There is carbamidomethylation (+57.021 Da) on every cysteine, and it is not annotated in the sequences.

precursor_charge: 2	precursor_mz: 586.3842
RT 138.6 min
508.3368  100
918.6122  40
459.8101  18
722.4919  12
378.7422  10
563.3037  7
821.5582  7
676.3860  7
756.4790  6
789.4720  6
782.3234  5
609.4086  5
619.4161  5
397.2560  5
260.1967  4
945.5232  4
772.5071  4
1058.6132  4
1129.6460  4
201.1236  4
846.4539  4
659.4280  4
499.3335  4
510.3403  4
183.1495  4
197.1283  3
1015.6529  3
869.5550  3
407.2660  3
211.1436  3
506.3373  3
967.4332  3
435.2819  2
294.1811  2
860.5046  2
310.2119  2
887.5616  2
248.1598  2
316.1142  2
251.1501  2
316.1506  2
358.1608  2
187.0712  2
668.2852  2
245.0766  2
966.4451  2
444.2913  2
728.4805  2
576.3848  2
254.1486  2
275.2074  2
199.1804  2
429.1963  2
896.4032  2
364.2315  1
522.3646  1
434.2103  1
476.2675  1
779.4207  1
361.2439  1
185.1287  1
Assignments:
260.1967: y2 +LK
397.2560: y3 +H
510.3403: y4 +L
609.4086: y5 +V
722.4919: y6 +L
821.5582: y7 +V
918.6122: y8 +P
459.8101: y8²⁺
508.3368: y9²⁺ +P
254.1486: b2 +(+43.01)-LP
197.1283: internal PV
251.1501: internal LH
294.1811: internal PPV
310.2119: internal PVL
364.2315: internal LHL
407.2660: internal PPVL
506.3373: internal PPVLV
522.3646: internal PVLVL
619.4161: internal PPVLVL
659.4280: internal PVLVLH
Shortlist:
- (+43.01)-LPPVLVLHLK [very strong, 99%]
Calculated mass: 1170.7489 Da
Matched intensity: 64%
Species: Homo sapiens
Measured neutral mass: 1170.754 Da
Stretches of unproven order: L9-K10

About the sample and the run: Sampled organism(s): Homo sapiens. Conditions of this sample: run type: fraction series; material: cell lysate tryptic digest; method: 2D SCX-RP UHPLC-MS/MS, long gradients; fraction: SCX 50 mM salt step. Protease used: trypsin. The fragmentation method was HCD.